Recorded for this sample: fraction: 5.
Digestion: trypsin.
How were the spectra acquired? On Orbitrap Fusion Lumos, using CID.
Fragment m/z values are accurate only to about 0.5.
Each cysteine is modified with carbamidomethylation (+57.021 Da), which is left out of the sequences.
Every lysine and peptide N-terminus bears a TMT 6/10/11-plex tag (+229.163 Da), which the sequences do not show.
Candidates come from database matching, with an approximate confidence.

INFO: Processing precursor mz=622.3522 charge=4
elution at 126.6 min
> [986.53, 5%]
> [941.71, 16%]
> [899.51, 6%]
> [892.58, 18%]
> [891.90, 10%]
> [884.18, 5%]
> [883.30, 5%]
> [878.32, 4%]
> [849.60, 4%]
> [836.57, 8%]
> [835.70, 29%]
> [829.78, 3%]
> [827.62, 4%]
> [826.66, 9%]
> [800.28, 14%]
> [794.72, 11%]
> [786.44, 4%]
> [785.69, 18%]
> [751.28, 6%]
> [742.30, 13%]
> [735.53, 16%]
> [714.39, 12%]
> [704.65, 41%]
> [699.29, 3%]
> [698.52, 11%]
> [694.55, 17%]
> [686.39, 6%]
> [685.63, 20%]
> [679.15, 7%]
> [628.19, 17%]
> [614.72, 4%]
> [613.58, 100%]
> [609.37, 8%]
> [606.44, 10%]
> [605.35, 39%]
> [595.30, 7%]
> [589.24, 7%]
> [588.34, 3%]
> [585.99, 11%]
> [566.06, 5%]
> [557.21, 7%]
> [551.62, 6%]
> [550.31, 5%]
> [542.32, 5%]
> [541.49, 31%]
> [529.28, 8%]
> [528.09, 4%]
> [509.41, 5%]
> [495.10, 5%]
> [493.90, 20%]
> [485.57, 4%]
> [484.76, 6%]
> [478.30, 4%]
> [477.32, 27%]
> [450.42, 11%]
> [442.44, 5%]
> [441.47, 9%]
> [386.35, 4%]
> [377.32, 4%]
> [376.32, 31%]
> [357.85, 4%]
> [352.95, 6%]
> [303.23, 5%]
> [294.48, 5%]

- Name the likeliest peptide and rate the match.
  EGLGQGQSLEQLEALVQTK
Estimated probability: 0.99

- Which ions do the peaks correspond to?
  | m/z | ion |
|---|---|
| 303.23 | y3²⁺ |
| 376.32 | y1 |
| 377.32 | y1 iso1 |
| 450.42 | b7²⁺ |
| 477.32 | y2 |
| 478.30 | y2 iso1 |
| 493.90 | b8²⁺ |
| 529.28 | b3 |
| 541.49 | b9-H2O²⁺ |
| 550.31 | b9²⁺ |
| 588.34 | y3-NH3 |
| 605.35 | y3 |
| 606.44 | y3 iso1 |
| 685.63 | y10-H2O²⁺ |
| 694.55 | y10²⁺ |
| 704.65 | y4 or b18³⁺ |
| 714.39 | b5 |
| 735.53 | b12²⁺ |
| 785.69 | y12-H2O²⁺ |
| 794.72 | y12²⁺ |
| 800.28 | b13²⁺ |
| 826.66 | b14-H2O²⁺ |
| 835.70 | b14²⁺ |
| 891.90 | b15²⁺ |
| 899.51 | b7 |
| 941.71 | b16²⁺ |
| 986.53 | b8 |

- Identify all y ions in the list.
  y1, y2, y3, y10 and y12.